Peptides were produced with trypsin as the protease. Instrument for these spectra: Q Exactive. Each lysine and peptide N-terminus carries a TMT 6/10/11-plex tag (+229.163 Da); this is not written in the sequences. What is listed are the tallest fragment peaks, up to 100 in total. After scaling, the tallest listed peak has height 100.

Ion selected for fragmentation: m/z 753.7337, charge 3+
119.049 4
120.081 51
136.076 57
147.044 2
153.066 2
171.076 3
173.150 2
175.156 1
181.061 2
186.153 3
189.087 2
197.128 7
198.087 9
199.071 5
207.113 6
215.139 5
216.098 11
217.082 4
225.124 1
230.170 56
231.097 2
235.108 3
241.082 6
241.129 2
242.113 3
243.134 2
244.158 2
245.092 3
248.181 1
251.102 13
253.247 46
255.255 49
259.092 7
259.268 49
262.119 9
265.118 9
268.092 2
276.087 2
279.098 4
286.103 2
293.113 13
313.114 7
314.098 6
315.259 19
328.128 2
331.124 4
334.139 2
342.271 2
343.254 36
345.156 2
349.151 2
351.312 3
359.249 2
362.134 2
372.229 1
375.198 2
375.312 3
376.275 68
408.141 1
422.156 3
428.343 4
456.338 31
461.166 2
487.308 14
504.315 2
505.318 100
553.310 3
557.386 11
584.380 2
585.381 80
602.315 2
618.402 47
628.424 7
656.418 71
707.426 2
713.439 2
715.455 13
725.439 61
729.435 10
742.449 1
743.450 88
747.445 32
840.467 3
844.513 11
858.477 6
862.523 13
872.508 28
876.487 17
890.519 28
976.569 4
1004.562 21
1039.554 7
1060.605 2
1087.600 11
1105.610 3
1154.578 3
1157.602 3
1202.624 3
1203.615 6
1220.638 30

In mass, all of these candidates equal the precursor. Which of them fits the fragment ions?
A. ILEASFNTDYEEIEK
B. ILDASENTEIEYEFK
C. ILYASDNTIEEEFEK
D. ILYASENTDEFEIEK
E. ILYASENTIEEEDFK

Candidate A: ILEASFNTDYEEIEK. b and y ions with a match: 16 for A, 6 for B, 4 for C, 6 for D and 3 for E.

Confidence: 99%
Peaks accounted for: 376.28 y1; 505.32 y2; 618.40 y3; 747.45 y4; 876.49 y5; 1039.55 y6; 1154.58 y7; 343.25 b1; 456.34 b2; 585.38 b3; 656.42 b4; 743.45 b5; 890.52 b6; 1004.56 b7; 1105.61 b8; 1220.64 b9; 359.25 y1-NH3; 487.31 y2-H2O; 244.16 y2-H2O²⁺; 729.44 y4-H2O; 858.48 y5-H2O; 725.44 b5-H2O; 872.51 b6-H2O; 1087.60 b8-H2O; 1202.62 b9-H2O; 1203.62 b9-NH3; 315.26 a1; 428.34 a2; 557.39 a3; 628.42 a4; 715.46 a5; 862.52 a6; 976.57 a7; 189.09 int. TD-CO; 198.09 int. NT-H2O; 199.07 int. TD-H2O; 207.11 int. SF-CO; 215.14 int. LE-CO; 216.10 int. NT; 217.08 int. TD; 225.12 int. LE-H2O; 231.10 int. EE-CO; 235.11 int. SF; 241.08 int. EE-H2O; 243.13 int. LE; 251.10 int. DY-CO; 259.09 int. EE; 262.12 int. FN; 265.12 int. YE-CO; 279.10 int. DY; 293.11 int. YE; 313.11 int. NTD-H2O; 331.12 int. NTD; 349.15 int. SFN; 408.14 int. DYE; 422.16 int. YEE; 120.08 imm(F); 136.08 imm(Y); 230.17 intact tag